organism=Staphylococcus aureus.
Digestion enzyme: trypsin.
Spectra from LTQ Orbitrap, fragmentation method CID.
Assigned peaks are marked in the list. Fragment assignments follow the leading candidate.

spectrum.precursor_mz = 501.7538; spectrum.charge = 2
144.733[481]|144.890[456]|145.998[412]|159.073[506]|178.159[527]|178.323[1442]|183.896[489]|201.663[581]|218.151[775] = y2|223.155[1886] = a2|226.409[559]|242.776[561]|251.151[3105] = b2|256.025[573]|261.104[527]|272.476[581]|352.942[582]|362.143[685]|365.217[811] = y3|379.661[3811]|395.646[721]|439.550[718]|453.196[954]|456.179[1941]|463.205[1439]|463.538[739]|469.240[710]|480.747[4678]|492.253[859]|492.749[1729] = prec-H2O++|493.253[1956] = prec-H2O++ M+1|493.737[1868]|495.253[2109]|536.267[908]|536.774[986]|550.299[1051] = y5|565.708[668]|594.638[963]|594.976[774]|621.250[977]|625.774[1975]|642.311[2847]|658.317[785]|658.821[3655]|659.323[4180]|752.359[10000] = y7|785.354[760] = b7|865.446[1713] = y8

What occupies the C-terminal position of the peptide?
K (lysine).

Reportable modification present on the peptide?
No, none.

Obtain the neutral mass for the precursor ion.
Taking the proton mass 1.00728 off the m/z and then multiplying by 2 gives 1001.493 Da.

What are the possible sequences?
HISDGQFAK, probability 0.99

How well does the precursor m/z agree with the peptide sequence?
Expected m/z 501.7538; deviation 0.0 ppm.

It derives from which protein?
Carbamate kinase (arcC, U5NW08), residues 257 to 265.

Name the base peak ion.
Identity of m/z 752.359: y7 - the last 7 residues (SDGQFAK), charge 1+.

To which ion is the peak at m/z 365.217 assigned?
The ion observed at m/z 365.217 is y3. It represents the last 3 residues (FAK), charge 1+.